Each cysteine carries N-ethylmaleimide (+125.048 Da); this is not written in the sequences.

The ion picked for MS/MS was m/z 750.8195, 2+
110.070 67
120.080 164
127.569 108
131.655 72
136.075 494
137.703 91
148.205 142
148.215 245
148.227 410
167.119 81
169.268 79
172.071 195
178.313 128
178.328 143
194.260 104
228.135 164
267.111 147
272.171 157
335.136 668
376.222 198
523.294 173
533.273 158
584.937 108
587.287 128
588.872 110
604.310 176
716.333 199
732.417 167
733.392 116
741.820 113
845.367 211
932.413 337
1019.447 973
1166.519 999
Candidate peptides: {"NGYFSSEDQNSPR": "99%"}
Chemical formula: C62H89N19O25
Calculated monoisotopic mass: 1499.6277 Da
Backbone bonds with an ion: 7 of 12
Neutral mass: 1499.624 Da
Cleavage: one end was not made by the enzyme
Order not shown by the fragments: N1-G2, D8-S11, P12-R13
Peaks accounted for:
- 120.080: imm F
- 136.075: imm Y
- 172.071: b2+
- 272.171: y2+
- 335.136: b3+
- 716.333: y6+
- 741.820: parent-H2O++
- 845.367: y7+
- 932.413: y8+
- 1019.447: y9+
- 1166.519: y10+

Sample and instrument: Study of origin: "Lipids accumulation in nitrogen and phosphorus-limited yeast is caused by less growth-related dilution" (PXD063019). Species in the dataset: Yarrowia lipolytica and Rhodotorula toruloides. Sample conditions: strain: IFO0880; material: cells; method: label-free data-dependent acquisition, Orbitrap Fusion Lumos. The peptides result from digestion with trypsin. The experiment used HCD for fragmentation.